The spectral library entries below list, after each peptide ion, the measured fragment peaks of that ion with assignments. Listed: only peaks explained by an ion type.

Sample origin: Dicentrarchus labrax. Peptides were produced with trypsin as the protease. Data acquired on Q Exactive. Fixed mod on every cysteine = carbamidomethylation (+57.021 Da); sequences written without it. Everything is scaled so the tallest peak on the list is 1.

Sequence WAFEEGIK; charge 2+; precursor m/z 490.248
84.045;0.053 [imm(E-H2O)]
84.081;0.219 [imm(K-NH3)]
86.097;0.946 [imm(L/I)]
102.055;0.079 [imm(E)]
120.081;0.591 [imm(F)]
129.102;0.231 [y1-H2O]
130.086;0.198 [y1-NH3]
147.113;0.299 [y1]
159.092;1.000 [imm(W)]
230.129;0.254 [a2]
258.124;0.130 [b2]
260.197;0.062 [y2]
316.114;0.052 [EEG internal]
317.218;0.172 [y3]
428.250;0.043 [y4-H2O]
446.261;0.153 [y4]
557.293;0.050 [y5-H2O]
575.303;0.069 [y5]
722.371;0.243 [y6]
793.409;0.184 [y7]
Certainty: 99%

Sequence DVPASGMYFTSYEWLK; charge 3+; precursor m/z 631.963
136.076;0.796 [imm(Y)]
147.113;0.342 [y1]
159.091;0.385 [imm(W)]
187.107;1.000 [a2]
215.102;0.157 [b2]
256.129;0.122 [PAS internal]
260.197;0.086 [y2]
313.149;0.099 [PASG internal]
380.143;0.094 [SYE internal]
444.191;0.196 [PASGM internal]
446.275;0.130 [y3]
575.316;0.138 [y4]
607.252;0.185 [PASGMY internal]
738.383;0.167 [y5]
825.412;0.199 [y6]
826.417;0.199 [y6 iso1]
926.457;0.171 [y7]
1056.508;0.074 [y8-NH3]
Certainty: 99%